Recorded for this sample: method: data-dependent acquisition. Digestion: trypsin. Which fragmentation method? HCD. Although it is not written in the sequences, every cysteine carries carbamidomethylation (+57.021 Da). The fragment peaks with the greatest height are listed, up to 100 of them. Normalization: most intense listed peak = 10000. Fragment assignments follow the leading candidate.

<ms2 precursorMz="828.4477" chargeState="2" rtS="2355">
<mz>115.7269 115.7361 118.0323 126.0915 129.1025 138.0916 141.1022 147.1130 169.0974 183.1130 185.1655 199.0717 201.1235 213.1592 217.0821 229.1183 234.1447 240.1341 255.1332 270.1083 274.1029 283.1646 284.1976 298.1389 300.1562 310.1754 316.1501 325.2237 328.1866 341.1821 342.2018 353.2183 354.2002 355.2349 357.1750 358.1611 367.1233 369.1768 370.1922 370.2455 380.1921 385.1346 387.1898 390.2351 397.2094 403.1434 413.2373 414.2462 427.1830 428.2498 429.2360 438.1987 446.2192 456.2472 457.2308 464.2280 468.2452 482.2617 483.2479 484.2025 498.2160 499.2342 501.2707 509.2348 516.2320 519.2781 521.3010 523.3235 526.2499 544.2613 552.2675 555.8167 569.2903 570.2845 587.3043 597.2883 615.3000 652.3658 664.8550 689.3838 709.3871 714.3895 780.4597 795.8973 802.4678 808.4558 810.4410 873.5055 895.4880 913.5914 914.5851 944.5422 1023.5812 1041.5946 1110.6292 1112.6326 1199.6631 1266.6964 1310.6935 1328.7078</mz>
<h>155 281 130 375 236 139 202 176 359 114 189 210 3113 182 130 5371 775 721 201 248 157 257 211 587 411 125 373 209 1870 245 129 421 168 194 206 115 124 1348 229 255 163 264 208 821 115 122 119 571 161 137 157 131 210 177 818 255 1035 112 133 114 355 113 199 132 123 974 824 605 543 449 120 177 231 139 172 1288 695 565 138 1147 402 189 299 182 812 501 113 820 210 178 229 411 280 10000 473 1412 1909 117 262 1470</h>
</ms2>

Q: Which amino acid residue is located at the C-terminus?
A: K, lysine.

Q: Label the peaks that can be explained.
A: 147.1130 [y1 +K]; 234.1447 [y2 +S]; 390.2351 [y4 +GV]; 519.2781 [y5 +E]; 689.3838 [y6 +K[+42.0106]]; 802.4678 [y7 +L]; 873.5055 [y8 +A]; 944.5422 [y9 +A]; 1041.5946 [y10 +P]; 521.3010 [y10^2+]; 1112.6326 [y11 +A]; 1199.6631 [y12 +S]; 1328.7078 [y13 +E]; 664.8550 [y13^2+]; 714.3895 [y14^2+ +V]; 229.1183 [b2 +DL]; 328.1866 [b3 +V]; 457.2308 [b4 +E]; 544.2613 [b5 +S]; 615.3000 [b6 +A]; 129.1025 [y1-18]; 501.2707 [y5-18]; 428.2498 [y8-18^2+]; 1023.5812 [y10-18]; 1310.6935 [y13-18]; 310.1754 [b3-18]; 526.2499 [b5-18]; 597.2883 [b6-18]; 201.1235 [a2]; 429.2360 [a4]; 587.3043 [a6]; 141.1022 [internal AP-28]; 169.0974 [internal AP]; 185.1655 [internal LV-28]; 199.0717 [internal ES-18]; 213.1592 [internal LV]; 217.0821 [internal ES]; 240.1341 [internal APA]; 284.1976 [internal LK[+42.0106]]; 298.1389 [internal VES-18]; 300.1562 [internal K[+42.0106]E]; 316.1501 [internal VES]; 342.2018 [internal LVE]; 353.2183 [internal PAAL]; 355.2349 [internal ALK[+42.0106]]; 357.1750 [internal K[+42.0106]EG]; 387.1898 [internal VESA]; 413.2373 [internal LK[+42.0106]E]; 456.2472 [internal K[+42.0106]EGV]; 523.3235 [internal PAALK[+42.0106]]; 652.3658 [internal PAALK[+42.0106]E]; 126.0915 [imm K(ac)-17]

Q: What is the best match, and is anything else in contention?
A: DLVESAPAALK[+42.0106]EGVSK
Confidence: strong

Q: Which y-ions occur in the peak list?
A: y1, y2, y4, y5, y6, y7, y8, y9, y10, y11, y12, y13 and y14.

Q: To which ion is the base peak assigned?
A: m/z 1041.5946 is assigned as y10, that is, the last 10 residues (PAALKEGVSK), charge 1+.

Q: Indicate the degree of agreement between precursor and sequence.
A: Since the calculated m/z is 828.4462, the error works out to +1.9 ppm.

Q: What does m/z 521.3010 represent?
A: The ion observed at m/z 521.3010 is y10^2+. It represents the last 10 residues (PAALKEGVSK), charge 2+.